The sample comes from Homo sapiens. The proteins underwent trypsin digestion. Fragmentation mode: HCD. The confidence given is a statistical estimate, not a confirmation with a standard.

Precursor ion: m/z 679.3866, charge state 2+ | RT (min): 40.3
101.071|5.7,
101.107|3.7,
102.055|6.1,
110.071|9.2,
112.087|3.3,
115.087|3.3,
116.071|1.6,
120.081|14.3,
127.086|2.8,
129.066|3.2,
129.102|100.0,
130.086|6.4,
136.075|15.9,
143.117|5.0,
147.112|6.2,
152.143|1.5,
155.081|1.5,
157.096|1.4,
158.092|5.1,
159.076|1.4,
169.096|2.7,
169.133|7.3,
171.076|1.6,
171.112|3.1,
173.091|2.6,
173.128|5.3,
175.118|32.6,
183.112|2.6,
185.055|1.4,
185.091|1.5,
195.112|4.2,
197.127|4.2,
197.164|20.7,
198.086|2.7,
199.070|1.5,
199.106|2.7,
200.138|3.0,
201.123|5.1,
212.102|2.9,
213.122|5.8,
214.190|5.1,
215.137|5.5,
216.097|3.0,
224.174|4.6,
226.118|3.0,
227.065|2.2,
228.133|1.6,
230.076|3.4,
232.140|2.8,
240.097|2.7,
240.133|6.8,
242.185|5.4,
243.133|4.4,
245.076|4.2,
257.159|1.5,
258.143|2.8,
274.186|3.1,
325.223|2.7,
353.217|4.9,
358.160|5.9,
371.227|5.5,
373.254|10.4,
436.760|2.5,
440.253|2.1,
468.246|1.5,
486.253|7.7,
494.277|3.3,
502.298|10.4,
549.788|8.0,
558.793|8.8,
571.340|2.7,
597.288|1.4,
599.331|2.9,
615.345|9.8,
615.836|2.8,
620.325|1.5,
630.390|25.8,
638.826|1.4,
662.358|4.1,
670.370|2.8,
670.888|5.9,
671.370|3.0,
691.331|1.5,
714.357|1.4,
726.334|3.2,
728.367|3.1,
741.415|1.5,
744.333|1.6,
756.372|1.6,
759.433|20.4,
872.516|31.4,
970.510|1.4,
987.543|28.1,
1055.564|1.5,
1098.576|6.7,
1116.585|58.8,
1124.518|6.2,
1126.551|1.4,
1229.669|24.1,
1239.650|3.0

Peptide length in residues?
Residues: 11.

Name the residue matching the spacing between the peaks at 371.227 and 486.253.
Delta = 115.026; match: aspartate (D) (residue mass 115.027).

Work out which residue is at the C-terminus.
Arginine [R].

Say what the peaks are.
- y1, 175.118
- y2, 274.186
- y3, 373.254
- y4, 502.298
- y5, 630.390
- y6, 759.433
- y7, 872.516
- y7++, 436.760
- y8, 987.543
- y8++, 494.277
- y9, 1116.585
- y9++, 558.793
- y10, 1229.669
- b2, 242.185
- b3, 371.227
- b4, 486.253
- y1-NH3, 158.092
- y2-NH3, 257.159
- y6-H2O, 741.415
- y8-NH3, 970.510
- y9-H2O, 1098.576
- y9-H2O++, 549.788
- b2-H2O, 224.174
- b3-H2O, 353.217
- b4-H2O, 468.246
- a1, 101.107
- a2, 214.190
- internal IE-CO, 215.137
- internal ED-H2O, 227.065
- internal EK-H2O, 240.133
- internal IE, 243.133
- internal ED, 245.076
- internal EK, 258.143
- internal IED, 358.160
- immonium E, 102.055
- immonium R-NH3, 112.087

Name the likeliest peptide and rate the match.
1. KIEDLEKEVVR 0.99

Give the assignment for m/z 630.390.
The peak at m/z 630.390 is the ion y5, which here means the last 5 residues (KEVVR), charge 1+.

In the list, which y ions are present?
y1, y2, y3, y4, y5, y6, y7, y8, y9 and y10.

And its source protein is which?
PRKC apoptosis WT1 regulator protein (PAWR, Q96IZ0), residues 271 to 281.